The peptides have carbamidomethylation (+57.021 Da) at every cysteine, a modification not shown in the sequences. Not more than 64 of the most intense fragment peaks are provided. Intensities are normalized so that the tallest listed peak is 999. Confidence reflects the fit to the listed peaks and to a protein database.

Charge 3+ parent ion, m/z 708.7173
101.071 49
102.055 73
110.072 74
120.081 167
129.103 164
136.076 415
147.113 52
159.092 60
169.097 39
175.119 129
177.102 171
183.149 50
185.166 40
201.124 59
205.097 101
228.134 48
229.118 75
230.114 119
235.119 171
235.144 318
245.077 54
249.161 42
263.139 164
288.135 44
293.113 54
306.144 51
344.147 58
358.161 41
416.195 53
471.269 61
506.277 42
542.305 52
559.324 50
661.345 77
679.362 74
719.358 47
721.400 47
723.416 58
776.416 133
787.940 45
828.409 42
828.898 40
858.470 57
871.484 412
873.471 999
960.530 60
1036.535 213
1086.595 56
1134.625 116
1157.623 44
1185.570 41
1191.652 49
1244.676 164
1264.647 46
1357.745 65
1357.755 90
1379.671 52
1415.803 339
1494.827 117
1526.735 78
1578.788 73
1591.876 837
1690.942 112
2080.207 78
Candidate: GFTQVPHLSASKPINLMQR
Est. probability: 99%
Not ruled out: none
Mods: none; Monoisotopic mass: 2123.1310 Da; Error: -0.4 ppm; Intensity explained: 36%; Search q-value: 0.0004; From protein: Inactive metacaspase-4 (MCA4, Q8T8E5); Protein positions: 321-339; Species: Trypanosoma brucei; Measured neutral mass: 2123.130 Da; Order taken from the database: G1-F2, Q4-V5, S9-A10, S11-K12, P13-I14, N15-L16, M17-Q18
Fragment assignments:
y(1): 175.119
y(5): 661.345
y(7): 871.484
y(9): 1086.595
y(11): 1244.676
y(12): 1357.755
y(13): 1494.827
y(14): 1591.876
y(17)^2+: 960.530
b(2): 205.097
b(3): 306.144
b(16): 1690.942
y(14)-NH3^2+: 787.940
b(3)-H2O: 288.135
b(4)-H2O: 416.195
a(2): 177.102
Imm-Q: 101.071
Imm-H: 110.072
Imm-F: 120.081

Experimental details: The sample analysed here came from Trypanosoma brucei. The sample: material: cells; time: bloodstream form. Peptides were produced with trypsin as the protease. Acquisition was done on Q Exactive. Note that fragments of known charge are reported as if singly charged.